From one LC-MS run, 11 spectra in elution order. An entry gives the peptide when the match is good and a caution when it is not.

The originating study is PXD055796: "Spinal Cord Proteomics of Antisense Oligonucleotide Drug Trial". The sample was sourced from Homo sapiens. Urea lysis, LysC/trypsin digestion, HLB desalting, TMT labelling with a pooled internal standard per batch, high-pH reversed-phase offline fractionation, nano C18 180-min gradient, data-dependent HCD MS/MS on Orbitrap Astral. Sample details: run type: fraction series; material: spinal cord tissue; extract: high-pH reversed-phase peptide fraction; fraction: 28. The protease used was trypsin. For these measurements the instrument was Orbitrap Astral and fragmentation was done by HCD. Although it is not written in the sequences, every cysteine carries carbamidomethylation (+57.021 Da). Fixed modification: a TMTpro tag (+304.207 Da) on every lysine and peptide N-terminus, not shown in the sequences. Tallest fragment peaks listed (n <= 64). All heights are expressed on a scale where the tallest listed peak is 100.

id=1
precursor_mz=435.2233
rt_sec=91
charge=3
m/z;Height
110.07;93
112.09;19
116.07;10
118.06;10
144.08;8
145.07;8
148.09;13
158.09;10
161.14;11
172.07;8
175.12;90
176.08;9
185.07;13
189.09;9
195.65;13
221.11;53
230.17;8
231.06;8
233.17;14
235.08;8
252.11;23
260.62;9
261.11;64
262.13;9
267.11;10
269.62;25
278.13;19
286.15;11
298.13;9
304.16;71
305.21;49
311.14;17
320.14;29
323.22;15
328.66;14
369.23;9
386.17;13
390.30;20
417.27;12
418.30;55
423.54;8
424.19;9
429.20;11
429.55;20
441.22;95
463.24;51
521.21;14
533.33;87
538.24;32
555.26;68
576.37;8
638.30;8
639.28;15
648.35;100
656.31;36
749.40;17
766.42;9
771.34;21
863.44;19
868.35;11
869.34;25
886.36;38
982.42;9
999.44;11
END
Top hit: LDDTNHER
Conf.: 99%
Theoretical neutral mass: 1302.6489 Da
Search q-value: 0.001
Residues the ladder does not order: none
Marked peaks:
imm H	110.07
imm R-NH3	112.09
y1-NH3+	158.09
y1+	175.12
y3++	221.11
int DD	231.06
int HE	267.11
y4-NH3++	269.62
y4++	278.13
y2-H2O+	286.15
y2+	304.16
whole tag	305.21
y5-NH3++	320.14
y5++	328.66
y6++	386.17
a1+	390.30
b1+	418.30
y3-NH3+	424.19
parent-NH3+++	429.55
y3+	441.22
b2+	533.33
y4-NH3+	538.24
y4+	555.26
y5-H2O+	638.30
y5-NH3+	639.28
b3+	648.35
y5+	656.31
b4+	749.40
y6+	771.34
b5+	863.44
y7-H2O+	868.35
y7-NH3+	869.34
y7+	886.36

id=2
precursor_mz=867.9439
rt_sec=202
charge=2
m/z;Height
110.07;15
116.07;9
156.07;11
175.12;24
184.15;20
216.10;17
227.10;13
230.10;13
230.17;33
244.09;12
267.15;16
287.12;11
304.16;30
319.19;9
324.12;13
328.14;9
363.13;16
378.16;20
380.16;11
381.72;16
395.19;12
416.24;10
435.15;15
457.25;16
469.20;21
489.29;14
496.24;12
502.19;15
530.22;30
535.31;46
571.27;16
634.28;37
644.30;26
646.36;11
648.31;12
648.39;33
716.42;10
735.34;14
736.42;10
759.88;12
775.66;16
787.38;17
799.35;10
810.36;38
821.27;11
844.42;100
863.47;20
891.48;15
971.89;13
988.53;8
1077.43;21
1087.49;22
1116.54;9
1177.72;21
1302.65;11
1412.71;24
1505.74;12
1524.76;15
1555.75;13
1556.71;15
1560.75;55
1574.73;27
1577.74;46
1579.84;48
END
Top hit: TELNEPLSNEER
Conf.: 99%
Theoretical neutral mass: 1733.8756 Da
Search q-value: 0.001
Residues the ladder does not order: T1-E2, N4-E5, S8-E10
Marked peaks:
y1+	175.12
y2+	304.16
y4-NH3+	530.22
b2+	535.31
y5+	634.28
b3+	648.39
y7+	844.42
b5+	891.48
b6+	988.53
y9+	1087.49
b11+	1560.75

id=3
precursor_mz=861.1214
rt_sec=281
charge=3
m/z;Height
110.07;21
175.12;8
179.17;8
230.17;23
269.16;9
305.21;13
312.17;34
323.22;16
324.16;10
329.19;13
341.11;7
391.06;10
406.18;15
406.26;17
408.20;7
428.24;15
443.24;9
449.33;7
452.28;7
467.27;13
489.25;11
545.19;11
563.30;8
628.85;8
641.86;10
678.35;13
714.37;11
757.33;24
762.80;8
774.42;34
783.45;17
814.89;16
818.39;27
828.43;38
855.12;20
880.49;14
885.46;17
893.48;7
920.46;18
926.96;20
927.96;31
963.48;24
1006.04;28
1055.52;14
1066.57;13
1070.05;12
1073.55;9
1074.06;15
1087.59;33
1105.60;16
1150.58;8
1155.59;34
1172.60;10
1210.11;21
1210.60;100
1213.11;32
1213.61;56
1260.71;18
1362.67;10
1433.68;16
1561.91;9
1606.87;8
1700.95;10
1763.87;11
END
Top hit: EEEEGKDIEEGAIVNPGR selected as M+2
Conf.: 75%
Marked peaks:
y1+	175.12
whole tag	305.21
y3-NH3+	312.17
y3+	329.19
a1+	406.26
y4+	443.24
b2+	563.30
y8+	783.45
y17++	1073.55

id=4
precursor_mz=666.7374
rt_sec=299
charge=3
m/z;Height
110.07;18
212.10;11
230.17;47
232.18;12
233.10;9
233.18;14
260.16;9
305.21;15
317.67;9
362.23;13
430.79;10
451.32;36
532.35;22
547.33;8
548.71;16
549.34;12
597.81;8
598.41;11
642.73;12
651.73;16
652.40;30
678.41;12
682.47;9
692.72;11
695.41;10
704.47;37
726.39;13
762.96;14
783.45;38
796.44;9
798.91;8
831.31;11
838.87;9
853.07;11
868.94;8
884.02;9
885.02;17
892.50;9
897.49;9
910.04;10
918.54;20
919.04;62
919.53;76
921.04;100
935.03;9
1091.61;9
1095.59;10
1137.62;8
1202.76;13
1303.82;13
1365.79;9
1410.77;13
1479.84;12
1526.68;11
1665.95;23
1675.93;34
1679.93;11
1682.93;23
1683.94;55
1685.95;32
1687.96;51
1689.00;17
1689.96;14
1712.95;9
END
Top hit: GLGYTQTLRPGVK
Conf.: 99%
Theoretical neutral mass: 1997.1919 Da
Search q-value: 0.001
Residues the ladder does not order: L2-G3, Q6-L8, P10-V12
Marked peaks:
whole tag	305.21
b1+	362.23
y5++	430.79
y1+	451.32
b3+	532.35
y9++	652.40
b4+	695.41
y4+	704.47
b5+	796.44
y8+	1202.76
y9+	1303.82

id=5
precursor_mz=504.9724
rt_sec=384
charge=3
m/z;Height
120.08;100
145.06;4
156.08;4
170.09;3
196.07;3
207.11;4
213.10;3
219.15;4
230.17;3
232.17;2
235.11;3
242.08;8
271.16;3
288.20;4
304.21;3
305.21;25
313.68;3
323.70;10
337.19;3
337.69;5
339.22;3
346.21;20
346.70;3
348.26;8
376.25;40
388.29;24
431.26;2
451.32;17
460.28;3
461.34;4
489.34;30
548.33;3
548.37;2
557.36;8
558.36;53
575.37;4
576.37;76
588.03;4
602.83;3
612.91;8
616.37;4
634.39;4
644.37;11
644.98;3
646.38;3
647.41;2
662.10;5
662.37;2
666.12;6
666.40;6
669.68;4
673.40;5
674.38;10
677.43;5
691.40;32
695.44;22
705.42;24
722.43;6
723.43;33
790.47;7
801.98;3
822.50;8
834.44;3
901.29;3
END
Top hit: AISFVGS(-h2o)NK
Conf.: 90%
Theoretical neutral mass: 1511.8957 Da
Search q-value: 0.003
Residues the ladder does not order: S7-N8
Marked peaks:
imm F	120.08
int SF-CO	207.11
int SF	235.11
whole tag	305.21
y4-NH3++	337.69
y4++	346.21
a1+	348.26
b1+	376.25
y1+	451.32
a2+	461.34
b2+	489.34
y2-NH3+	548.33
a3+	548.37
b3-H2O+	558.36
b3+	576.37
y3-H2O+	616.37
y3+	634.39
y4-H2O+	673.40
y4-NH3+	674.38
y4+	691.40
a4+	695.44
b4-H2O+	705.42
b4+	723.43
y5+	790.47
b5+	822.50

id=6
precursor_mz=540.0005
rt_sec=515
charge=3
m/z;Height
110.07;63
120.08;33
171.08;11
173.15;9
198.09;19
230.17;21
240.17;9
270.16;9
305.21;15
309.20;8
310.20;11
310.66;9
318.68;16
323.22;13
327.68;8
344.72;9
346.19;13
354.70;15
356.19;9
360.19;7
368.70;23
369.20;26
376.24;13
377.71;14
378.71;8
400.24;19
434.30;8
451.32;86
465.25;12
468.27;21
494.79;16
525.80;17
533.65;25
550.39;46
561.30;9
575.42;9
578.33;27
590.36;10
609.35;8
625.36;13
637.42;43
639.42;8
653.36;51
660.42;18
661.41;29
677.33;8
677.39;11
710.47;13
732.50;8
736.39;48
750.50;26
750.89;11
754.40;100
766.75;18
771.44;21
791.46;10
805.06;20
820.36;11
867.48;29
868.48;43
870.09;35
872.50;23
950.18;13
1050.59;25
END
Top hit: YANTLLSVK selected as M+1
Conf.: 99%
Theoretical neutral mass: 1615.9794 Da
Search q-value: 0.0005
Residues the ladder does not order: A2-N3
Marked peaks:
whole tag	305.21
y1-NH3+	434.30
y1+	451.32
b1+	468.27
y2+	550.39
a3+	625.36
y3+	637.42
b3+	653.36
y4-H2O+	732.50
b4-H2O+	736.39
y4+	750.50
b4+	754.40
b5+	867.48
b7-NH3+	1050.59

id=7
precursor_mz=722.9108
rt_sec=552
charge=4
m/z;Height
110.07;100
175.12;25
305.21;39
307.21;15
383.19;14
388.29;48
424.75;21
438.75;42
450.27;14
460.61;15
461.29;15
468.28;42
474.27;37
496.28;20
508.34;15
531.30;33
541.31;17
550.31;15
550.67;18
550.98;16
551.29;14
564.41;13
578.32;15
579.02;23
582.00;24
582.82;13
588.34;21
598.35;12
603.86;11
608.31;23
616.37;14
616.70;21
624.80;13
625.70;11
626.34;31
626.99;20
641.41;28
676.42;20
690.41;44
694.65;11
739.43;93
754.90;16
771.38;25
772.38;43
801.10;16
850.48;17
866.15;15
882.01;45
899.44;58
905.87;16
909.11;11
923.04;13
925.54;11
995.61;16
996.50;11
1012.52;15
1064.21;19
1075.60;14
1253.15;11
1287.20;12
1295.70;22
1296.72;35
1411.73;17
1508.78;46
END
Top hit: YSALHAKPN(deam)GLILQYGTAGFR selected as M+2
Conf.: 90%
Theoretical neutral mass: 2885.6049 Da
Residues the ladder does not order: S2-A3, P8-N9, T17-F20
Marked peaks:
imm H	110.07
y1+	175.12
whole tag	305.21
int PN(deam)GL	383.19
b5++	438.75
b7+++	460.61
b1+	468.28
b6++	474.27
b9+++	531.30
b10+++	550.31
y5+	551.29
a3+	598.35
y6+	608.31
b12+++	625.70
b3+	626.34
int HAK	641.41
b7++	690.41
b4+	739.43
y7+	771.38
y8+	899.44
y9+	1012.52
y12+	1295.70
y12+ iso1	1296.72

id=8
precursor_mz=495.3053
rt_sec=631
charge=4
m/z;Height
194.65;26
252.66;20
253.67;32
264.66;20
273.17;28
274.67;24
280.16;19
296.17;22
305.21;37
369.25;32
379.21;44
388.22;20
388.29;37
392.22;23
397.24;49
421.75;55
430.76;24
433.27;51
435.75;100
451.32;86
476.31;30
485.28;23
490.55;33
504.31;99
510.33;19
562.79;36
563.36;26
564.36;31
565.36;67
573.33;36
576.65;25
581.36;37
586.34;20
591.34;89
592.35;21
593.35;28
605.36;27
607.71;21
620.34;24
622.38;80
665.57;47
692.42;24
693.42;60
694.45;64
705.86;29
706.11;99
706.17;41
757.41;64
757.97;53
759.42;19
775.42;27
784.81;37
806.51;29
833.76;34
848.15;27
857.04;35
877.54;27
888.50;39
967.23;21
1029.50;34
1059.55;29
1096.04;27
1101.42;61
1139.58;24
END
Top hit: QASPSIVIALAGNK selected as M+1
Conf.: 99%
Theoretical neutral mass: 1976.1916 Da
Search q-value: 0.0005
Residues the ladder does not order: P4-S5, V7-I8
Marked peaks:
y2-NH3++	274.67
whole tag	305.21
int IALA	369.25
int PSIV	397.24
y6-NH3++	430.76
b1+	433.27
y1+	451.32
a2+	476.31
parent-H2O++++	490.55
b2+	504.31
int PSIVI	510.33
y2+	565.36
b3-H2O+	573.33
int PSIVIA	581.36
b3+	591.34
y3+	622.38
y4+	693.42
b5-H2O+	757.41
b5+	775.42
y5+	806.51
y6+	877.54
b6+	888.50

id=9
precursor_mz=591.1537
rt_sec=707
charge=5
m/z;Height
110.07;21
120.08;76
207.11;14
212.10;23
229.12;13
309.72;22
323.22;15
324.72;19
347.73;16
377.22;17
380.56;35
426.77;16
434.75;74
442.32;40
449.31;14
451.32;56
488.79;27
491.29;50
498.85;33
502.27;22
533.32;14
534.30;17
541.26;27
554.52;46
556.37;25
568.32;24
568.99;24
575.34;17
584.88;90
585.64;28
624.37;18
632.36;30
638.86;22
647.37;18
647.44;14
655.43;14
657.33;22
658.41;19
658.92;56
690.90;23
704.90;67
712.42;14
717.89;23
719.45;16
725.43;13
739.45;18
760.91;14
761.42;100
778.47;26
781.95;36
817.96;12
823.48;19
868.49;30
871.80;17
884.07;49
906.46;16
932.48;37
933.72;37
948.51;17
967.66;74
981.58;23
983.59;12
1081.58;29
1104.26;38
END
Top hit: AGAVGAHLPASGLDIFGDLKK selected as M+2
Conf.: 99%
Theoretical neutral mass: 2948.7269 Da
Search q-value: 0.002
Residues the ladder does not order: A1-H7, P9-A10, S11-G12, L13-D14
Marked peaks:
imm H	110.07
imm F	120.08
b7++	434.75
y2++	442.32
y1+	451.32
b8++	491.29
y3++	498.85
int PASGLD	541.26
y4++	556.37
b10++	575.34
y5++	584.88
b12++	647.37
y6++	658.41
b14++	761.42
b15++	817.96
b7+	868.49
b8+	981.58

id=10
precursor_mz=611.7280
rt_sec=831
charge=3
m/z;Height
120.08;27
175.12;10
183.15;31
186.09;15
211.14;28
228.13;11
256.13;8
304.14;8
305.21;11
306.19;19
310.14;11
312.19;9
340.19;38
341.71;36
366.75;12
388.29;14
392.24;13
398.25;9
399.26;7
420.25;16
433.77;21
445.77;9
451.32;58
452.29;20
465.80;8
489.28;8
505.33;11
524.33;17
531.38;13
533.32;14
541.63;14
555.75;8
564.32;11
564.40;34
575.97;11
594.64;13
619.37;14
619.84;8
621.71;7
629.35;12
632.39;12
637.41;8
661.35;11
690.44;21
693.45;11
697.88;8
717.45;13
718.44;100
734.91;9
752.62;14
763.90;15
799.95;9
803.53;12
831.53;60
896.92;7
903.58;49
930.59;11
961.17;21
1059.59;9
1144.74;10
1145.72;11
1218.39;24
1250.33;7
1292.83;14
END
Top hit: SIGGVLVPLELK
Conf.: 99%
Theoretical neutral mass: 1832.1632 Da
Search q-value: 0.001
Residues the ladder does not order: P8-L9
Marked peaks:
int IGG	228.13
whole tag	305.21
int PLE	340.19
b1+	392.24
y1+	451.32
y5++	452.29
b2+	505.33
y2+	564.40
b4+	619.37
a5+	690.44
y3+	693.45
b5+	718.44
a6+	803.53
b6+	831.53
y5+	903.58
b7+	930.59

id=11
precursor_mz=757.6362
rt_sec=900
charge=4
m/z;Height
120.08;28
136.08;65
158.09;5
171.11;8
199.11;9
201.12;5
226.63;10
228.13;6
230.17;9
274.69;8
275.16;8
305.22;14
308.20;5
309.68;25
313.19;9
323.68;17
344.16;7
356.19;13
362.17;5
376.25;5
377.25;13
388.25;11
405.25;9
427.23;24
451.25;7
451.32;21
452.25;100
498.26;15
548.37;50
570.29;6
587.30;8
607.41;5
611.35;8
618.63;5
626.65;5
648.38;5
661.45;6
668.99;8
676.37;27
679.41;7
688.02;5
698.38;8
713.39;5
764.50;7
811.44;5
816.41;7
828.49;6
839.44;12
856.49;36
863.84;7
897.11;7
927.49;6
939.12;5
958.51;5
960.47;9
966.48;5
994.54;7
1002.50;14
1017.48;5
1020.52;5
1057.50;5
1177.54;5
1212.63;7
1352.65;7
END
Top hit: AWNYYPYTITEYTCSFLPK selected as M+2
Conf.: 80%
Marked peaks:
imm F	120.08
imm Y	136.08
y2++	274.69
whole tag	305.22
int PYT-H2O	344.16
int PYT	362.17
b1+	376.25
y1+	451.32
y2+	548.37
a3+	648.38
y3+	661.45
b3+	676.37
a4+	811.44
b4+	839.44
b5+	1002.50